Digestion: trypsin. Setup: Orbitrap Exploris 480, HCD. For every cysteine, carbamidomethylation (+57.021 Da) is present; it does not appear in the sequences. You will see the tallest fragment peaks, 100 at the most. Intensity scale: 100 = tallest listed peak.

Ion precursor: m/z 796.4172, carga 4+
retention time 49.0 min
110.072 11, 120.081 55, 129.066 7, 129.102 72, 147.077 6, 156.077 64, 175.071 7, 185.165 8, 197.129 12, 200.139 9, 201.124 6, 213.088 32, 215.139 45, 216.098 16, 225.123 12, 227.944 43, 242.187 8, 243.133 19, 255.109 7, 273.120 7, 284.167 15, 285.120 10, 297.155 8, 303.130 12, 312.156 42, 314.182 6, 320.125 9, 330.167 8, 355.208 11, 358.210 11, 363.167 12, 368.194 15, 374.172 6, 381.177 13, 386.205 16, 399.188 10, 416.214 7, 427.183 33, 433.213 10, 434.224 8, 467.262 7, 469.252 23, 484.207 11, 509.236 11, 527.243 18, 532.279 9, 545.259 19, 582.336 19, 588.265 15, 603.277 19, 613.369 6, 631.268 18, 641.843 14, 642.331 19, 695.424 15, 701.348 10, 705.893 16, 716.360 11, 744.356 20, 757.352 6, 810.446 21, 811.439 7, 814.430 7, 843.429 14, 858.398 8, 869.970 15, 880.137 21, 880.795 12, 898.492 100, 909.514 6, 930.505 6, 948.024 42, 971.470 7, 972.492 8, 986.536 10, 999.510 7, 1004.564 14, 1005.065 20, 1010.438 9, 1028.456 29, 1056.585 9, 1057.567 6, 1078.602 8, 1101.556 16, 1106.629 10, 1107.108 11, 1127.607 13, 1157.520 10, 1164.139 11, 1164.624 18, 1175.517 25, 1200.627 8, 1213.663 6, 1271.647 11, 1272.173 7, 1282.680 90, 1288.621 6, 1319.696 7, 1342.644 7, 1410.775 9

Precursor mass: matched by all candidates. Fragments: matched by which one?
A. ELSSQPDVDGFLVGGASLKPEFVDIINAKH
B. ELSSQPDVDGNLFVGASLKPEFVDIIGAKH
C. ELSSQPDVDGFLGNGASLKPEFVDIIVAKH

ELSSQPDVDGFLVGGASLKPEFVDIINAKH, listed as A. Matching the b and y ions to the spectrum gives 27 for A, 12 for B and 16 for C.

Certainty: almost certain, 99%
Peak labels:
| m/z | ion |
|---|---|
| 110.072 | imm. H |
| 120.081 | imm. F |
| 129.066 | internal GA |
| 147.077 | internal SS-CO |
| 156.077 | y1 |
| 175.071 | internal SS |
| 200.139 | internal AK |
| 201.124 | internal LS |
| 213.088 | internal PD |
| 215.139 | a2 |
| 216.098 | internal SQ |
| 225.123 | b2-H2O |
| 242.187 | internal LK |
| 243.133 | b2 |
| 273.120 | internal GGAS |
| 285.120 | internal SSQ-H2O |
| 303.130 | internal SSQ |
| 312.156 | b3-H2O |
| 314.182 | internal NAK |
| 320.125 | internal DGF |
| 330.167 | b3 |
| 355.208 | y3 |
| 374.172 | internal PEF |
| 399.188 | b4-H2O |
| 416.214 | internal LSSQ |
| 427.183 | internal PDVD |
| 469.252 | y4 |
| 484.207 | internal PDVDG |
| 527.243 | b5-H2O |
| 545.259 | b5 |
| 582.336 | y5 |
| 588.265 | internal PEFVD |
| 641.843 | y11²⁺ |
| 695.424 | y6 |
| 701.348 | internal PEFVDI |
| 705.893 | y12²⁺ |
| 810.446 | y7 |
| 869.970 | y16²⁺ |
| 880.137 | y25³⁺ |
| 898.492 | y17²⁺ |
| 909.514 | y8 |
| 948.024 | y18²⁺ |
| 999.510 | b20²⁺ |
| 1004.564 | y19²⁺ |
| 1005.065 | y19²⁺ isotope |
| 1010.438 | b10-H2O |
| 1028.456 | b10 |
| 1056.585 | y9 |
| 1157.520 | b11-H2O |
| 1164.139 | y22²⁺ |
| 1175.517 | b11 |
| 1213.663 | y23²⁺ |
| 1282.680 | y11 |
| 1288.621 | b12 |
| 1319.696 | y25²⁺ |
| 1410.775 | y12 |